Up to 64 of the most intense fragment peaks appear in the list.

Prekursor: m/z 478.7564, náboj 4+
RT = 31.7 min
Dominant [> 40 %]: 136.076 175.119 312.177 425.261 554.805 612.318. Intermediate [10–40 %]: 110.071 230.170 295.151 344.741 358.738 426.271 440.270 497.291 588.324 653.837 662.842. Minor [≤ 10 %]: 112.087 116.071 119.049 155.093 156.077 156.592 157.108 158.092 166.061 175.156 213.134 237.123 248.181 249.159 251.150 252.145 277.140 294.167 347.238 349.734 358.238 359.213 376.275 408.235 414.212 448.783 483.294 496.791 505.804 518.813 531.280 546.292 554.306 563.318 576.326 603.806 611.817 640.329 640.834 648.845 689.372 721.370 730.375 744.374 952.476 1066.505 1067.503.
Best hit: [+229.1629]-EK[+229.1629]YNDDTYIHR
Est. probability: 99%
Precursor error: +3.8 ppm
Backbone bonds with an ion: 10 of 10
Species: Plasmodium falciparum
Neutral mass: 1910.996 Da
Residues whose order the peaks leave open: none
Fragment assignments: [(175.12, "y1"), (312.18, "y2"), (156.59, "y2^2+"), (425.26, "y3"), (213.13, "y3^2+"), (588.32, "y4"), (689.37, "y5"), (359.21, "b1"), (358.74, "b2^2+"), (440.27, "b3^2+"), (497.29, "b4^2+"), (554.81, "b5^2+"), (612.32, "b6^2+"), (662.84, "b7^2+"), (744.37, "b8^2+"), (157.11, "y1-18"), (158.09, "y1-17"), (294.17, "y2-18"), (295.15, "y2-17"), (408.24, "y3-17"), (349.73, "b2-18^2+"), (546.29, "b5-17^2+"), (603.81, "b6-17^2+"), (653.84, "b7-18^2+"), (251.15, "internal IH"), (414.21, "internal YIH"), (110.07, "imm(H)"), (112.09, "imm(R-17)"), (136.08, "imm(Y)"), (230.17, "tag ion")]

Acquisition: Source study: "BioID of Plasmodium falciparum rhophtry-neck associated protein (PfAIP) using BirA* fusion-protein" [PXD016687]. The material is from Plasmodium falciparum. Recorded for this sample: material: schizont-infected erythrocytes; genotype: PfAIP-2xFKBP-GFP with mCherry-FRB-BirA* ligase; extract: streptavidin enrichment of biotinylated proteins; method: TMT labelling, nanoLC-MS/MS Q Exactive Plus, positive DDA; mixed samples: rapalog-treated and untreated. Enzymatic digestion was performed using trypsin.